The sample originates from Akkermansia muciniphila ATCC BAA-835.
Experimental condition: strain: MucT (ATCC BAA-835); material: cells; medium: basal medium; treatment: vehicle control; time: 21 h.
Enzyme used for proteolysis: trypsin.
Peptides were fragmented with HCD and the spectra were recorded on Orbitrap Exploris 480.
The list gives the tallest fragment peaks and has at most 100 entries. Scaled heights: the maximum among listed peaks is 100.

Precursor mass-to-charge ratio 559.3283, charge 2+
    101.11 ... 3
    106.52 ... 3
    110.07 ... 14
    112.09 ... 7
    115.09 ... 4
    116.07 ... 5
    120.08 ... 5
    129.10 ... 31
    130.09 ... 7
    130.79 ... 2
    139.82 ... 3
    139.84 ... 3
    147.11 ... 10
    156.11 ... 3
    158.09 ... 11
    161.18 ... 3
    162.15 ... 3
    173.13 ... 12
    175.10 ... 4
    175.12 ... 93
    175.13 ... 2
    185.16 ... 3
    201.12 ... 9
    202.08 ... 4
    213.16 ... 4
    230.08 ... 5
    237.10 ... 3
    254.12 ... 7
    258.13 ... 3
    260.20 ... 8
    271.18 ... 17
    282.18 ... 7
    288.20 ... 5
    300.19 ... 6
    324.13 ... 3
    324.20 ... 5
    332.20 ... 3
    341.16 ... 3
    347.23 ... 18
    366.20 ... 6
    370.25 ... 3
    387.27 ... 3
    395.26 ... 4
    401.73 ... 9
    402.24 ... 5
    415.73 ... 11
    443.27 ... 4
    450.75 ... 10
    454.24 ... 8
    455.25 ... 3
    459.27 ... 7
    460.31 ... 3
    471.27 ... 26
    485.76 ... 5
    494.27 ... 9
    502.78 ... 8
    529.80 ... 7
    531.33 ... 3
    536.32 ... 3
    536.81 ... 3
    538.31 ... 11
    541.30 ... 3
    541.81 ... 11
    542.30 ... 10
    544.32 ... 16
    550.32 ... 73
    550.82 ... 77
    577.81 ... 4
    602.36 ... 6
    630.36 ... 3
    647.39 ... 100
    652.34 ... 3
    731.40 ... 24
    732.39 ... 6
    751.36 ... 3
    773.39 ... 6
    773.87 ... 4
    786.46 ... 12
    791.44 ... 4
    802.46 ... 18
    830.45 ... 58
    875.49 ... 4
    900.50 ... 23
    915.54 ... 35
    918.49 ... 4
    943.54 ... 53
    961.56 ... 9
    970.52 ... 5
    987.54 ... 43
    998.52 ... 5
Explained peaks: 112.09 [immonium R-NH3]; 158.09 [y1-NH3]; 173.13 [a2]; 175.12 [y1]; 185.16 [internal VI-CO]; 201.12 [b2]; 202.08 [internal SN]; 213.16 [internal VI]; 271.18 [y2-NH3]; 288.20 [y2]; 324.20 [y5++]; 366.20 [b6++]; 370.25 [y3-NH3]; 387.27 [y3]; 402.24 [y6++]; 415.73 [b7++]; 450.75 [y7-NH3++]; 454.24 [b4-NH3]; 459.27 [y7++]; 471.27 [b4]; 494.27 [y8-NH3++]; 502.78 [y8++]; 550.32 [precursor-H2O++]; 550.82 [precursor-NH3++]; 630.36 [y5-NH3]; 647.39 [y5]; 786.46 [y6-NH3]; 802.46 [a7]; 830.45 [b7]; 900.50 [y7-NH3]; 915.54 [a8]; 943.54 [b8]; 987.54 [y8-NH3]
Possible sequences:
* LSNRPYVIR | near certain, 99%
Mods: none; Monoisotopic mass: 1116.6404 Da; Backbone bonds with an ion: 7 of 8; From protein: Uncharacterized protein (Amuc_0126, B2ULS6); Position in protein: 656-664